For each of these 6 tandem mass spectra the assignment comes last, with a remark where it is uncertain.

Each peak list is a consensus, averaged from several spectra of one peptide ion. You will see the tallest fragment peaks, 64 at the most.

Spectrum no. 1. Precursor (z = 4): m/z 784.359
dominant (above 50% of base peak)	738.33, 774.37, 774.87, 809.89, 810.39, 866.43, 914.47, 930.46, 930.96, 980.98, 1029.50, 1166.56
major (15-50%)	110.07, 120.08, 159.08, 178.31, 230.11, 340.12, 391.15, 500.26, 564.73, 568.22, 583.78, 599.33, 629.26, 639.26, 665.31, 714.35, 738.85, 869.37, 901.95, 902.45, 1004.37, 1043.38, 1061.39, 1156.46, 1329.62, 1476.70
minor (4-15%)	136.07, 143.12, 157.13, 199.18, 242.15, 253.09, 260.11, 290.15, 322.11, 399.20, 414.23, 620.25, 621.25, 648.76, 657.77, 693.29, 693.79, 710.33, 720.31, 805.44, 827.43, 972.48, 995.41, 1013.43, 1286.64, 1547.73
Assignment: DSHPMAVMC(diox)GITGALAAFYHDSLDVNNPR (high)
Fragment matches: 500.26 -> y4 | 599.33 -> y5 | 714.35 -> y6 | 827.43 -> y7 | 914.47 -> y8 | 1029.50 -> y9 | 1166.56 -> y10 | 583.78 -> y10++ | 1329.62 -> y11 | 665.31 -> y11++ | 1476.70 -> y12 | 738.85 -> y12++ | 1547.73 -> y13 | 774.37 -> y13++ | 809.89 -> y14++ | 866.43 -> y15++ | 901.95 -> y16++ | 930.46 -> y17++ | 980.98 -> y18++ | 340.12 -> b3 | 568.22 -> b5 | 639.26 -> b6 | 738.33 -> b7 | 869.37 -> b8 | 1004.37 -> b9 | 1061.39 -> b10 | 972.48 -> y18-NH3++ | 322.11 -> b3-H2O | 621.25 -> b6-H2O | 720.31 -> b7-H2O | 1043.38 -> b10-H2O | 1156.46 -> b11-H2O | 629.26 -> b12-H2O++ | 657.77 -> b13-H2O++ | 693.29 -> b14-H2O++ | 710.33 -> a7 | 159.08 -> internal TG | 230.11 -> internal TGA | 242.15 -> internal GAL | 253.09 -> internal HD | 290.15 -> internal AAF | 399.20 -> internal PMAV | 110.07 -> immonium H | 120.08 -> immonium F | 136.07 -> immonium Y | 693.79 -> b14-H2O++ M+1 | 774.87 -> y13++ M+1 | 810.39 -> y14++ M+1 | 902.45 -> y16++ M+1 | 930.96 -> y17++ M+1

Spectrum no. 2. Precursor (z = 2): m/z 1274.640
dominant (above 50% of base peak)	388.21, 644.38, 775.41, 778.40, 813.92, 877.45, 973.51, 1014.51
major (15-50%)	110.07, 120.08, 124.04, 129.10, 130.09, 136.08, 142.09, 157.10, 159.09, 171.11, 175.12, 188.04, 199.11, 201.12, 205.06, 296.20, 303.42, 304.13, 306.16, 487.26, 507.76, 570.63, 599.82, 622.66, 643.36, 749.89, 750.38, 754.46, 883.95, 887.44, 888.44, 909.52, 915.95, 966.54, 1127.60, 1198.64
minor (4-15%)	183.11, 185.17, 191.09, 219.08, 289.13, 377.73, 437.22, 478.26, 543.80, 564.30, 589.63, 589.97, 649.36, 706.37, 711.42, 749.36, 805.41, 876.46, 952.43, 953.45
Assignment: YDLARVGM(ox)AGSNVALHVNNLFDR (very high)
Fragment matches: 175.12 -> y1 | 437.22 -> y3 | 877.45 -> y7 | 1014.51 -> y8 | 1127.60 -> y9 | 1198.64 -> y10 | 649.36 -> y11++ | 706.37 -> y12++ | 749.89 -> y13++ | 813.92 -> y15++ | 887.44 -> y16++ | 915.95 -> y17++ | 775.41 -> b7 | 805.41 -> y15-NH3++ | 883.95 -> y17-CH4SO++ | 304.13 -> internal VGM(ox) | 110.07 -> immonium H | 120.08 -> immonium F | 136.08 -> immonium Y | 750.38 -> y13++ M+1

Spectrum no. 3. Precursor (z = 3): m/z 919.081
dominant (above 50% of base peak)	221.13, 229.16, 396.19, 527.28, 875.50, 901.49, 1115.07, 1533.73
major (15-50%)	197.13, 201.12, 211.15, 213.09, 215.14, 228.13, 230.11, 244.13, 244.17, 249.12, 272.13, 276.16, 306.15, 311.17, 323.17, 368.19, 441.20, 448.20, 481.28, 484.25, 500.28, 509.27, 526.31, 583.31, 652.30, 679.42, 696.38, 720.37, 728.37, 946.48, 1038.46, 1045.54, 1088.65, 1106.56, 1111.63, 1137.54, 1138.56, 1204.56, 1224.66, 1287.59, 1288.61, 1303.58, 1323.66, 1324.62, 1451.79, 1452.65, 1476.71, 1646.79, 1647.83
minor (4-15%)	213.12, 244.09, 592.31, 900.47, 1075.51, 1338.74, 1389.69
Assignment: TFGFGAGREDVWEPDLD(ox)VNWGDEK (high)
Fragment matches: 276.16 -> y2 | 448.20 -> y4 | 1303.58 -> y11 | 652.30 -> y11++ | 249.12 -> b2 | 306.15 -> b3 | 1038.46 -> b10 | 1137.54 -> b11 | 1452.65 -> b13 | 221.13 -> a2

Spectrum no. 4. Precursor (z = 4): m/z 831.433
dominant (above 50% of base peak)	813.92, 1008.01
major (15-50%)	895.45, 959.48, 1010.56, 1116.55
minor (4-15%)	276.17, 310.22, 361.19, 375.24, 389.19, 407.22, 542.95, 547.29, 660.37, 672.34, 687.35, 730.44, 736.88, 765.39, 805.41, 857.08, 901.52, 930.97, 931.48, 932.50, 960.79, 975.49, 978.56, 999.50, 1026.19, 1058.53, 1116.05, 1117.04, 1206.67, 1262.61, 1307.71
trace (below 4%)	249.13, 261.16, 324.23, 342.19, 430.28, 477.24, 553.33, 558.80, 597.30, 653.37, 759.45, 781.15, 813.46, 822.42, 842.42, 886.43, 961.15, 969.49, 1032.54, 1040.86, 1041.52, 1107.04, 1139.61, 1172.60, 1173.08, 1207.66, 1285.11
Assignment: AKPVLLEPIMK(co2)VEVETPEENTGDVIGDLSR (low)
Fragment matches: 375.24 -> y3 | 547.29 -> y5 | 660.37 -> y6 | 759.45 -> y7 | 931.48 -> y9 | 1032.54 -> y10 | 1116.05 -> y20++ | 1107.04 -> y20-H2O++ | 932.50 -> y9 M+1 | 1116.55 -> y20++ M+1 | 1117.04 -> y20++ M+2

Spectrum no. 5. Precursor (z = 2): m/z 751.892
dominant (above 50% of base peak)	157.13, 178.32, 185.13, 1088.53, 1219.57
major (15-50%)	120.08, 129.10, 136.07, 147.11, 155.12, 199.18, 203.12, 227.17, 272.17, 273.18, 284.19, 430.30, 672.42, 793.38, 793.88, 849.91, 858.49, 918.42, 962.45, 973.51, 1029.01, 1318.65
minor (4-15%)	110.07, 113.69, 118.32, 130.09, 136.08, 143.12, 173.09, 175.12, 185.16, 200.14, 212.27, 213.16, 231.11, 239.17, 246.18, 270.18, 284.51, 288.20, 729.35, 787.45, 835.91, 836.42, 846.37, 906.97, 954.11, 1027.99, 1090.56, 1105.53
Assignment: AIVMDDADIELAVK (high); else AIVMDDADLELAVK (very low)
Fragment matches (best match): 147.11 -> y1 | 246.18 -> y2 | 430.30 -> y4 | 672.42 -> y6 | 787.45 -> y7 | 858.49 -> y8 | 973.51 -> y9 | 1088.53 -> y10 | 1219.57 -> y11 | 1318.65 -> y12 | 185.13 -> b2 | 284.19 -> b3 | 129.10 -> y1-H2O | 130.09 -> y1-NH3 | 157.13 -> a2 | 185.16 -> internal IV-CO | 203.12 -> internal VM-CO | 213.16 -> internal IV | 231.11 -> internal VM

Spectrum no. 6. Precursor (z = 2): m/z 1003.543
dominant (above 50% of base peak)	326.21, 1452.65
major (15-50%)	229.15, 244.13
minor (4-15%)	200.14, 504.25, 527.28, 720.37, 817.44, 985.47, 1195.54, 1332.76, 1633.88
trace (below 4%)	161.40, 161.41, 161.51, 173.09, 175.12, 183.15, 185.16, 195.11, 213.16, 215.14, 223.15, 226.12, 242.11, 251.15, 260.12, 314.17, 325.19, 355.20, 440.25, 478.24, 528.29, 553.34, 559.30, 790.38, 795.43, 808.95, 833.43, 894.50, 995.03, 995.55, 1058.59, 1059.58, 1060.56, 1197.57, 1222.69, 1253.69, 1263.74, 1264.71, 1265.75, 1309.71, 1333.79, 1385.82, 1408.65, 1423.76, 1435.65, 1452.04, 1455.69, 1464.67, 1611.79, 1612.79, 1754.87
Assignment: TASIPINSNLTVHVGNNVR (high)
Fragment matches: 175.12 -> y1 | 559.30 -> y5 | 795.43 -> y7 | 894.50 -> y8 | 995.55 -> y9 | 1222.69 -> y11 | 1309.71 -> y12 | 1423.76 -> y13 | 1633.88 -> y15 | 817.44 -> y15++ | 173.09 -> b2 | 260.12 -> b3 | 808.95 -> y15-NH3++ | 242.11 -> b3-H2O | 355.20 -> b4-H2O | 995.03 -> prec-NH3++

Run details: Sampled organism(s): Escherichia coli. How were the ions fragmented? By HCD.